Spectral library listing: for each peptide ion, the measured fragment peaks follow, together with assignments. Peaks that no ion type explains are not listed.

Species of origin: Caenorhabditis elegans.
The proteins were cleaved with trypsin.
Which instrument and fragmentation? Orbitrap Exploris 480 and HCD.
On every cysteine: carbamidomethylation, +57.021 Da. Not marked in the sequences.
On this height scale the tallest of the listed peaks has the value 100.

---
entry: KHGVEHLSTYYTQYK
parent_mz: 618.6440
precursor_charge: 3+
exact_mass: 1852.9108
moz: [129.101, 130.085, 136.075, 147.112, 265.116, 266.159, 292.164, 294.155, 310.174, 336.167, 344.678, 392.710, 393.173, 401.219, 420.225, 421.209, 423.197, 435.730, 438.233, 444.734, 486.256, 486.750, 539.281, 575.943, 576.794, 612.966, 613.305, 652.315, 688.347, 699.836, 702.342, 708.836, 794.882, 854.408, 854.900, 863.410, 865.399, 966.453, 1035.465, 1053.482, 1166.576]
abundance: [100, 13, 46, 23, 6, 17, 6, 7, 31, 7, 43, 8, 6, 33, 7, 9, 20, 10, 9, 13, 10, 6, 22, 28, 10, 9, 11, 9, 36, 9, 28, 10, 35, 6, 8, 46, 28, 33, 6, 79, 18]
ann: ["y(1)-H2O", "y(1)-NH3", "immonium Y", "y(1)", "int. TY", "b(2)", "y(2)-H2O", "int. HGV", "y(2)", "b(6)-NH3++", "b(6)++", "b(7)-NH3++", "int. YTQ", "b(7)++", "y(3)-H2O", "y(3)-NH3", "int. HGVE", "b(8)-H2O++", "y(3)", "b(8)++", "b(9)-H2O++", "b(9)-NH3++", "y(4)", "y(14)+++", "b(10)++", "parent-NH3+++", "parent-NH3+++ isotope", "y(10)++", "b(6)", "b(12)-H2O++", "y(5)", "b(12)++", "y(13)++", "b(14)++", "y(14)-NH3++", "y(14)++", "y(6)", "y(7)", "y(8)-H2O", "y(8)", "y(9)"]
Estimated confidence: very high

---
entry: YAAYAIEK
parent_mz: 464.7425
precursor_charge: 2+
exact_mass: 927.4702
moz: [129.102, 130.086, 136.075, 147.112, 207.112, 235.107, 258.144, 276.153, 306.143, 314.169, 377.179, 389.238, 460.278, 623.335, 694.373, 765.409]
abundance: [24, 6, 100, 13, 45, 27, 5, 9, 16, 3, 8, 6, 6, 8, 27, 20]
ann: ["y(1)-H2O", "y(1)-NH3", "immonium Y", "y(1)", "a(2)", "b(2)", "y(2)-H2O", "y(2)", "b(3)", "int. AIE", "int. AAYA", "y(3)", "y(4)", "y(5)", "y(6)", "y(7)"]
Estimated confidence: very high

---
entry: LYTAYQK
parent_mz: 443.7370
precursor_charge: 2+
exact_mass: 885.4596
moz: [129.102, 130.086, 136.075, 147.112, 249.159, 258.144, 275.170, 277.153, 318.143, 336.152, 509.268, 610.317, 755.370, 773.381]
abundance: [72, 20, 100, 30, 38, 12, 13, 9, 5, 5, 9, 44, 10, 21]
ann: ["y(1)-H2O", "y(1)-NH3", "immonium Y", "y(1)", "a(2)", "y(2)-NH3", "y(2)", "b(2)", "int. YTA-H2O", "int. YTA", "y(4)", "y(5)", "y(6)-H2O", "y(6)"]
Estimated confidence: very high

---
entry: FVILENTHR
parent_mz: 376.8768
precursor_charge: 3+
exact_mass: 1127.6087
moz: [120.080, 175.118, 185.164, 199.180, 213.159, 215.137, 216.097, 219.148, 227.174, 243.133, 247.142, 295.148, 312.175, 319.651, 328.659, 385.200, 413.224, 433.228, 441.740, 509.259, 510.242, 527.266, 638.294, 639.286, 656.308, 752.369, 769.391, 882.482]
abundance: [100, 8, 11, 22, 4, 4, 3, 48, 7, 3, 8, 2, 3, 4, 3, 13, 6, 2, 7, 2, 2, 18, 4, 4, 44, 3, 34, 2]
ann: ["immonium F", "y(1)", "int. VI-CO", "int. IL-CO", "int. VI", "int. LE-CO", "int. NT", "a(2)", "int. IL", "int. LE", "b(2)", "y(2)-NH3", "y(2)", "y(5)-H2O++", "y(5)++", "y(6)++", "y(3)", "y(7)-NH3++", "y(7)++", "y(4)-H2O", "y(4)-NH3", "y(4)", "y(5)-H2O", "y(5)-NH3", "y(5)", "y(6)-NH3", "y(6)", "y(7)"]
Estimated confidence: very high

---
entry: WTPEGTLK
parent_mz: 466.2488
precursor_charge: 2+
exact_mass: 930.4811
moz: [129.102, 130.085, 147.112, 159.091, 260.139, 288.133, 322.683, 385.168, 418.263, 457.733, 498.256, 547.307, 626.341, 644.358, 745.407]
abundance: [28, 20, 31, 41, 15, 14, 32, 8, 12, 6, 8, 13, 10, 100, 13]
ann: ["y(1)-H2O", "y(1)-NH3", "y(1)", "immonium W", "a(2)", "b(2)", "y(6)++", "int. TPEG", "y(4)", "parent-NH3++", "int. PEGTL", "y(5)", "y(6)-H2O", "y(6)", "y(7)"]
Estimated confidence: very high